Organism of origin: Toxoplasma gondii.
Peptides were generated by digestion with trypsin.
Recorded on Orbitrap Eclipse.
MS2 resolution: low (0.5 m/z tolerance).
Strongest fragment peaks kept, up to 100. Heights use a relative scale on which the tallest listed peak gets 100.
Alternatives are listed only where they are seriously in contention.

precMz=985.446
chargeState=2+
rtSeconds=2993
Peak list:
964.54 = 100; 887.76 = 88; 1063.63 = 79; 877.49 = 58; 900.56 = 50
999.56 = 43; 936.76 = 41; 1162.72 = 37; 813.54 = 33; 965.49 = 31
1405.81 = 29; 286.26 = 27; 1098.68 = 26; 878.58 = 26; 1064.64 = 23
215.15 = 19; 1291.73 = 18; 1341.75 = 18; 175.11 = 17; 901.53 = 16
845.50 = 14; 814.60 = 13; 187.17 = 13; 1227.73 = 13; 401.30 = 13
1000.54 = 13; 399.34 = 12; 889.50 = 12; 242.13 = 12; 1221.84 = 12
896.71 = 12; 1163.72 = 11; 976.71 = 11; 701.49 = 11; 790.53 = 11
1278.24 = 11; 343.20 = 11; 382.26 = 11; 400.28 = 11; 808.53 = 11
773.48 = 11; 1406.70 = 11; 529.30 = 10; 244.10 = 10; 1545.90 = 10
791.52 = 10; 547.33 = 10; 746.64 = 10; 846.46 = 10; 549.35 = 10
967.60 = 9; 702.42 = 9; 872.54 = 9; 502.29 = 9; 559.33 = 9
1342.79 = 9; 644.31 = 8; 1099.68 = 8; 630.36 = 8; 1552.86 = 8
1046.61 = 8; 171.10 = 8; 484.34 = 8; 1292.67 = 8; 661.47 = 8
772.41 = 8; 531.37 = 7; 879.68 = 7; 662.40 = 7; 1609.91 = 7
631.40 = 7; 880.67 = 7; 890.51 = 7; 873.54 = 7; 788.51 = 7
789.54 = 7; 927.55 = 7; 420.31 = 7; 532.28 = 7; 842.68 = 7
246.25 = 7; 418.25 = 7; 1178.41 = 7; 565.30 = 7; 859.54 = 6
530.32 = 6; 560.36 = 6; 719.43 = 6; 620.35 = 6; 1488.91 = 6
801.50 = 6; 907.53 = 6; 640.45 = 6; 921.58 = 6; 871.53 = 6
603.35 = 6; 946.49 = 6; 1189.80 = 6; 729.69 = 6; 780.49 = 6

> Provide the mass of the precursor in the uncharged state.
1968.877 Da, where the mass equals 2 times (m/z − 1.00728).

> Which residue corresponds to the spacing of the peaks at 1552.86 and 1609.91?
The interval measures 57.05 and matches glycine (G), residue mass 57.02.

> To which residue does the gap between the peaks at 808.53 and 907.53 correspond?
A gap of 99.00 fits valine (V), residue mass 99.07.

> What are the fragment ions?
- y1 +R, 175.11
- y2 +A, 246.25
- y7, 877.49
- y8 +S, 964.54
- y9 +V, 1063.63
- y10 +V, 1162.72
- y11 +E, 1291.73
- y12 +N, 1405.81
- y13 +F, 1552.86
- y14 +G, 1609.91
- b5, 418.25
- b6 +F, 565.30
- b8 +NE, 808.53
- b9 +V, 907.53
- y7-H2O, 859.54
- y8-H2O, 946.49
- y9-NH3, 1046.61
- b2-H2O, 171.10
- b4-H2O, 343.20
- b5-NH3, 401.30
- b6-H2O, 547.33
- b7-H2O, 661.47
- b8-H2O, 790.53
- b9-H2O, 889.50
- precursor-H2O 2+, 976.71
- y7 iso1, 878.58
- y8 iso1, 965.49
- y9 iso1, 1064.64
- y10 iso1, 1163.72
- y11 iso1, 1292.67
- y12 iso1, 1406.70

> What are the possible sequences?
STATGFNEVVSPEEM(ox)EAR
Match confidence: very high, 99%

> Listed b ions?
b5, b6, b8 and b9.

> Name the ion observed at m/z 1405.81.
m/z 1405.81 is due to y12, that is, the last 12 residues (NEVVSPEEMEAR), charge 1+.

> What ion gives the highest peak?
The identity of the m/z 964.54 peak is y8: the last 8 residues (SPEEMEAR), charge 1+.